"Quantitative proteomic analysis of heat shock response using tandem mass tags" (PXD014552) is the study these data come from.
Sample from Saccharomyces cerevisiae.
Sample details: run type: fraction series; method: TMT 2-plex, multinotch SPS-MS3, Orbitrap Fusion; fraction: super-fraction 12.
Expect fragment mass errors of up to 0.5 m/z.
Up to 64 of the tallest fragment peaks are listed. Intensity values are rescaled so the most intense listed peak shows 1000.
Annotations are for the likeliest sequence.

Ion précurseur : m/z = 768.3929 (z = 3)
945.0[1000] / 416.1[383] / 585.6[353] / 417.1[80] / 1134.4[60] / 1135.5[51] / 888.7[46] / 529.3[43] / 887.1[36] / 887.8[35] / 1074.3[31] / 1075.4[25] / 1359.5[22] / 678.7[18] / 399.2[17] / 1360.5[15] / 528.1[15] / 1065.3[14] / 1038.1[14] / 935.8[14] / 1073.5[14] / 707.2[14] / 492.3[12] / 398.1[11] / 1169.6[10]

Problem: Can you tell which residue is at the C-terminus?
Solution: Arginine, symbol R.

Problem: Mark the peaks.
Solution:
- 416.1: y4 or b1
- 529.3: b2
- 585.6: b6 2+
- 887.1: b11 2+
- 887.8: y14 2+
- 1134.4: y10
- 1135.5: y10 isotope

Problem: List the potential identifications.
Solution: {"(+229.16)-WIPK(+229.16)ADWGC(+57.02)AEDPSGR": 0.99}

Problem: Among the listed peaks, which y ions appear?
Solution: y10 and y14.

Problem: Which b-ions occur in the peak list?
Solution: b2, b6 and b11.

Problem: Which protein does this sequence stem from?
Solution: Asparagine synthetase [glutamine-hydrolyzing] 1 (ASN1, P49089), residues 547 to 562; the same sequence is also encoded elsewhere (other genes: 1).

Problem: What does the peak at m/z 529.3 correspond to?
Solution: The peak at m/z 529.3 comes from b2, that is, the first 2 residues (WI), charge 1+.